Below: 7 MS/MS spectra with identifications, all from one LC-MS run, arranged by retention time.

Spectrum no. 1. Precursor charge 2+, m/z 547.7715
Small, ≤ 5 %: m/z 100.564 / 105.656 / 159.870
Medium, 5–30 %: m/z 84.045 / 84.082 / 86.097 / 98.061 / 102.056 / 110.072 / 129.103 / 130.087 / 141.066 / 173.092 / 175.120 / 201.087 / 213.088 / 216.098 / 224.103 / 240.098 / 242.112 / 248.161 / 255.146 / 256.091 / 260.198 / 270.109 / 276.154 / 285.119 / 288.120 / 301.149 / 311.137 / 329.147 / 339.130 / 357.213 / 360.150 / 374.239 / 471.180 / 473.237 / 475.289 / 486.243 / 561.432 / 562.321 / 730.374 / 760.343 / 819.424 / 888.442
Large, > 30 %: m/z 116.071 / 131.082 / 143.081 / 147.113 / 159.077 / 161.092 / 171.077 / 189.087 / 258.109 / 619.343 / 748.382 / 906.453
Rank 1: STSAEGSTNLK
Est. probability: 99%
Modified residues: none; Theoretical neutral mass: 1093.5251 Da; Precursor mass error: +3.0 ppm; Intensity explained: 72%; Bond coverage: 9 of 10; Neutral mass: 1093.528 Da
Labelled peaks:
a2+	161.092
y6+	619.343
b2+	189.087
b2-H2O+	171.077
b3-H2O+	258.109
y7+	748.382
y9+	906.453
internal SA-CO	131.082
internal SA	159.077
y1+	147.113
y8+	819.424
y1-H2O+	129.103
y4+	475.289
y3+	374.239
b4-H2O+	329.147
imm. E	102.056
y7-H2O+	730.374
imm. L/I	86.097
imm. K-NH3	84.082
internal AE	201.087
internal TN	216.098
internal SAE	288.120
y2+	260.198
internal AE-CO	173.092
y1-NH3+	130.087
internal SAE-H2O	270.109
y5+	562.321
y9-H2O+	888.442
internal GSTN	360.150
imm. E-H2O	84.045
y3-NH3+	357.213
internal SA-H2O	141.066

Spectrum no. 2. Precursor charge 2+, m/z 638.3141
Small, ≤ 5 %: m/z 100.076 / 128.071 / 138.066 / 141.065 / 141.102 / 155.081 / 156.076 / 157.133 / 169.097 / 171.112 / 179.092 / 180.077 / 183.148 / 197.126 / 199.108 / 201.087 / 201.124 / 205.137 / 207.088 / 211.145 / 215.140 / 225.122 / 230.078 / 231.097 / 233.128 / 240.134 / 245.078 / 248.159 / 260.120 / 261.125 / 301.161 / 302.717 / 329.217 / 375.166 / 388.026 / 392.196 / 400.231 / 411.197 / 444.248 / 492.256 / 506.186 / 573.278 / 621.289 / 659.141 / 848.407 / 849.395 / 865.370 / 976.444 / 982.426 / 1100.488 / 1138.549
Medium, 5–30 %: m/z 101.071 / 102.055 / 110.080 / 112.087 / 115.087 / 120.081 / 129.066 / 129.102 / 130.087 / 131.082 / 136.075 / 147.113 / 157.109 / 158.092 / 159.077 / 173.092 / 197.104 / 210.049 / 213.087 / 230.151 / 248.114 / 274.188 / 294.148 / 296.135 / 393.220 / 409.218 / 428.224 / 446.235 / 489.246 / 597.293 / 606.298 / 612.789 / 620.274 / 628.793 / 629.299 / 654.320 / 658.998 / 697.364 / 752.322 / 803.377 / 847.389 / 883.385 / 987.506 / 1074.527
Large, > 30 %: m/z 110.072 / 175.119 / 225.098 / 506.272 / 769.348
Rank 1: RAAEPEDPYAR with an M+1 precursor
Est. probability: 99%
Modified residues: none; Theoretical neutral mass: 1273.6051 Da; Intensity explained: 37%; Bond coverage: 6 of 10; Neutral mass: 1274.614 Da (M+1 peak)
Labelled peaks:
y4+	506.272
b7+	769.348
y1+	175.119
parent-NH3++	629.299
b4+	428.224
imm. E	102.055
y4-NH3+	489.246
y3+	409.218
imm. Y	136.075
b7-NH3+	752.322
imm. R-NH3	112.087
b6+	654.320
y1-NH3+	158.092
y7+	847.389
y1-H2O+	157.109
parent-H2O++	628.793
b10+	1100.488
y3-NH3+	392.196
y5+	621.289
a4+	400.231
b4-NH3+	411.197
y8+	976.444

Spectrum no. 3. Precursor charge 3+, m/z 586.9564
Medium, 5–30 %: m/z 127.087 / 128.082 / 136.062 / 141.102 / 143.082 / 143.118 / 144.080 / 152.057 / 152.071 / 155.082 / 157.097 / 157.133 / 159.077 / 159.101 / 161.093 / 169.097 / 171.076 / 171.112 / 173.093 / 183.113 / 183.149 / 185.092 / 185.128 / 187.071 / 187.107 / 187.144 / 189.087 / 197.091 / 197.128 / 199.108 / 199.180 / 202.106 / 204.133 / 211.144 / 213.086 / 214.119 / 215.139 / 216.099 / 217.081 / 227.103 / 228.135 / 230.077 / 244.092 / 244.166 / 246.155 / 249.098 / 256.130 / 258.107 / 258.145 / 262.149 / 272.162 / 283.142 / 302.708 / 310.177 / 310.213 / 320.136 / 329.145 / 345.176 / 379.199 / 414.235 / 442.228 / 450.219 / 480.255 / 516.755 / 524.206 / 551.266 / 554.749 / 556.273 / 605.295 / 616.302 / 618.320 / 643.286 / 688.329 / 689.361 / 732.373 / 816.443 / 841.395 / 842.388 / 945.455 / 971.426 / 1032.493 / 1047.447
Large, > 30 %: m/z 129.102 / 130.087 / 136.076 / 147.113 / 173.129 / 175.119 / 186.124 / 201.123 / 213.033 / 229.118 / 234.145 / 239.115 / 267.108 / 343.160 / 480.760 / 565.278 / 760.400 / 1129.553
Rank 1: LN[+0.9840]NVSTPSGSLHTSESK
Est. probability: 95%
Modified residues: deamidation on N2; Theoretical neutral mass: 1757.8432 Da; Precursor mass error: +2.4 ppm; Intensity explained: 32%; Bond coverage: 11 of 16; Neutral mass: 1757.847 Da
Labelled peaks:
y11++	565.278
y1+	147.113
a2+	201.123
y1-H2O+	129.102
b2+	229.118
y1-NH3+	130.087
b3+	343.160
y11+	1129.553
y2+	234.145
y10+	1032.493
y5+	551.266
y6+	688.329
y11-H2O++	556.273
y9+	945.455
a4+	414.235
internal N[+0.9840]NV	329.145
internal GSL	258.145
y3-H2O++	173.093
y10++	516.755
b4+	442.228
y3-H2O+	345.176
y4+	450.219

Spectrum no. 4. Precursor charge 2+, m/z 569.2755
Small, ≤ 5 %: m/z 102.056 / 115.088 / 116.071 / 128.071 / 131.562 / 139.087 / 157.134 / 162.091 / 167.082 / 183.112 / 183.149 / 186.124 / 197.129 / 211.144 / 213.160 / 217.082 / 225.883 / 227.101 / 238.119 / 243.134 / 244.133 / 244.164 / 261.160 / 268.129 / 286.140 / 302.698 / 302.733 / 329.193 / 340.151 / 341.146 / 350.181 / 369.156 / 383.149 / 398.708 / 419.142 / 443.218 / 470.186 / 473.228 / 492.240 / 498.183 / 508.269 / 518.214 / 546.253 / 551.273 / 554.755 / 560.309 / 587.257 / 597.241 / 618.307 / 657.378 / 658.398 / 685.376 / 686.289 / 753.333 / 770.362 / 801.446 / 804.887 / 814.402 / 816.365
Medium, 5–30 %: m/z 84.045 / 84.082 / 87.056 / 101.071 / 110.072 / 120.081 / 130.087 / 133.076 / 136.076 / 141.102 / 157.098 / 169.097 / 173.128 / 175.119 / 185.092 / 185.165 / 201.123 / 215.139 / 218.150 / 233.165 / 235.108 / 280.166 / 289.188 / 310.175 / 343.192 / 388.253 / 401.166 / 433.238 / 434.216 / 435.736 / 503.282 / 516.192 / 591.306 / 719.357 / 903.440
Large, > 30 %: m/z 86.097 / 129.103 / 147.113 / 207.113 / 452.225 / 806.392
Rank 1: SFPSTDDVAAK
Est. probability: 99%
Modified residues: none; Theoretical neutral mass: 1136.5350 Da; Precursor mass error: +1.3 ppm; Intensity explained: 57%; Bond coverage: 9 of 10; Neutral mass: 1136.536 Da
Labelled peaks:
a2+	207.113
y9++	452.225
y1+	147.113
y8+	806.392
y1-H2O+	129.103
imm. F	120.081
y9+	903.440
imm. K-NH3	84.082
y1-NH3+	130.087
y7+	719.357
internal PS	185.092
internal PS-CO	157.098
b2+	235.108
y2+	218.150
internal PSTDD	516.192
y3+	289.188
internal PSTD	401.166
y4+	388.253
y5+	503.282
y2-NH3+	201.123
internal PS-H2O	167.082
y6+	618.307
y9-H2O++	443.218
internal PST-H2O	268.129
internal TD	217.082
internal PST	286.140
internal STDD	419.142

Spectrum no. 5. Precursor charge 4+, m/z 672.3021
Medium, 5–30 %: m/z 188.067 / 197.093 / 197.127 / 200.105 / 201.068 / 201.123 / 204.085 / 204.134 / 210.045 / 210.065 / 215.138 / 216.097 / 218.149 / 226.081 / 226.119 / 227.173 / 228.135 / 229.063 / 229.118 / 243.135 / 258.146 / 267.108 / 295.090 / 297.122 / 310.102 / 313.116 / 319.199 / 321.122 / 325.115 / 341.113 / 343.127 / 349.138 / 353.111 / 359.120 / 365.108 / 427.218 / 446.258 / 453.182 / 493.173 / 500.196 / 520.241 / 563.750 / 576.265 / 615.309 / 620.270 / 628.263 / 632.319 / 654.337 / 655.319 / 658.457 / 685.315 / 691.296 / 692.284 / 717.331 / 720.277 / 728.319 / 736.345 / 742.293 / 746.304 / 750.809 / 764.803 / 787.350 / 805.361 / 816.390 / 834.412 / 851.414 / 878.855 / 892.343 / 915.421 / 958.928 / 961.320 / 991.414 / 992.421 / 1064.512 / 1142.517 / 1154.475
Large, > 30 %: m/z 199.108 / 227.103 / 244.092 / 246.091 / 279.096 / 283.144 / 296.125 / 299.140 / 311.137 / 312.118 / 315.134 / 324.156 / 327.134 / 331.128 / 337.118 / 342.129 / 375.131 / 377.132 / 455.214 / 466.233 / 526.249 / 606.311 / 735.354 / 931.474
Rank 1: MNEYGTSGEHEHGVPEPVEGTETAK with an M+1 precursor
Est. probability: 90%
Modified residues: none; Theoretical neutral mass: 2684.1660 Da; Intensity explained: 24%; Bond coverage: 9 of 24; Neutral mass: 2685.179 Da (M+1 peak)
Labelled peaks:
y7+	735.354
y9+	931.474
b2+	246.091
y6+	606.311
internal PEP	324.156
internal EPVE	455.214
b3+	375.131
y9++	466.233
y8+	834.412
b14++	764.803
y7-H2O+	717.331
y2+	218.149
y3+	319.199
y2-NH3+	201.123
b2-NH3+	229.063

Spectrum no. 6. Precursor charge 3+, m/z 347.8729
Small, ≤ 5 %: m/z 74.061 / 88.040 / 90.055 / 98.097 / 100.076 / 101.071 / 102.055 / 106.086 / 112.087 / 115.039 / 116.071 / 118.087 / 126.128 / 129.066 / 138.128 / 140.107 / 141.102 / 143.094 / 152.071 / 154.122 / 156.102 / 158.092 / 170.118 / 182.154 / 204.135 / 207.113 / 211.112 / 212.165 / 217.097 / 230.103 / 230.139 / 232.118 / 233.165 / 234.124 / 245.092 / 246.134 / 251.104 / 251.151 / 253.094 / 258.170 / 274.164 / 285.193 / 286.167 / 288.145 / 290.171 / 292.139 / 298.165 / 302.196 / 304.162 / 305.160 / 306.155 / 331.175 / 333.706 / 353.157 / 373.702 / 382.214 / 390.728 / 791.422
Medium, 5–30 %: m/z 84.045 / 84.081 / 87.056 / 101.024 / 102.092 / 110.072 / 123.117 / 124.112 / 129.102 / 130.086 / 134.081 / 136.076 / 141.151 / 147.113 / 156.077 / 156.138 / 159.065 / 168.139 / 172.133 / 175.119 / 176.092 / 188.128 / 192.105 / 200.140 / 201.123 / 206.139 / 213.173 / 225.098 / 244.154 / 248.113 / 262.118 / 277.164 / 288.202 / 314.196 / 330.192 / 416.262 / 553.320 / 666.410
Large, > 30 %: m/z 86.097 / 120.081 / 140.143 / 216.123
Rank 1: IFNLHQIR with an M+1 precursor
Est. probability: 90%
Modified residues: none; Theoretical neutral mass: 1039.5927 Da; Intensity explained: 34%; Bond coverage: 6 of 7; Neutral mass: 1040.597 Da (M+1 peak)
Labelled peaks:
imm. L/I	86.097
imm. F	120.081
y1+	175.119
imm. H	110.072
y4+	553.320
y4++	277.164
y3+	416.262
imm. Q-NH3	84.045
y5+	666.410
y2+	288.202
imm. N	87.056
a2+	233.165
y5++	333.706
y1-NH3+	158.092
y6++	390.728
imm. R-NH3	112.087
imm. Q	101.071
y6-NH3++	382.214

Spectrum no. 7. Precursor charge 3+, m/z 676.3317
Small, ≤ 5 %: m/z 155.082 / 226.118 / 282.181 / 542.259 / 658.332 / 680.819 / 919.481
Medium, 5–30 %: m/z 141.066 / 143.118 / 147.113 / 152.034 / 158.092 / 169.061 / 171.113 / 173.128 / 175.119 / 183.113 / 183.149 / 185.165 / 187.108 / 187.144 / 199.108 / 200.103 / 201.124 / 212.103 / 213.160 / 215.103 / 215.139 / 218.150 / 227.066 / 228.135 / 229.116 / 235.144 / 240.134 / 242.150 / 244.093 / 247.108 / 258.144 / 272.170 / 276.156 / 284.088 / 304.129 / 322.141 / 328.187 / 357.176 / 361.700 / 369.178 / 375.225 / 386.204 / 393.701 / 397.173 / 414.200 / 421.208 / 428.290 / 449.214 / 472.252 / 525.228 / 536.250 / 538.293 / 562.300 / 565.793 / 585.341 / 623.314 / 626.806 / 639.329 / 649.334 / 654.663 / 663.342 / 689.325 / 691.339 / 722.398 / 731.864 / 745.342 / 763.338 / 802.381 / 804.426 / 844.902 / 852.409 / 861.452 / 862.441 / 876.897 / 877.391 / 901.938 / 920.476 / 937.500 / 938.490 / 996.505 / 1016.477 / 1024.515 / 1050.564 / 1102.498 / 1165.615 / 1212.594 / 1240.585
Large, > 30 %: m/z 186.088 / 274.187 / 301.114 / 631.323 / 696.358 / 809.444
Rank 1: RYLEEIGYSEHIM[+15.9949]DVR with an M+1 precursor
Est. probability: 99%
Modified residues: oxidation on M13; Theoretical neutral mass: 2024.9626 Da; Intensity explained: 33%; Bond coverage: 10 of 15; Neutral mass: 2025.973 Da (M+1 peak)
Labelled peaks:
y2+	274.187
y5-H2O+	631.323
y1+	175.119
b10+	1240.585
b5+	691.339
b7+	861.452
b11++	689.325
parent-CH4SO+++	654.663
y14-H2O++	844.902
y5+	649.334
b8+	1024.515
y4-CH4SO+	472.252
b14++ M+1	877.391
y6-CH4SO+	722.398
a10+	1212.594
b6+	804.426
y4+	536.250
b14++	876.897
y6++	393.701
a5+	663.342
b4+	562.300
y1-NH3+	158.092
y7-H2O++	449.214
y6-CH4SO++	361.700
internal IGYS	421.208
b11-NH3++	680.819

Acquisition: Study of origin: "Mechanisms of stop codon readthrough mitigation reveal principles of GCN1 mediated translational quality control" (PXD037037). Species listed for the study: Caenorhabditis elegans and Homo sapiens. Digestion enzyme: trypsin. Instrument: Q Exactive HF, HCD.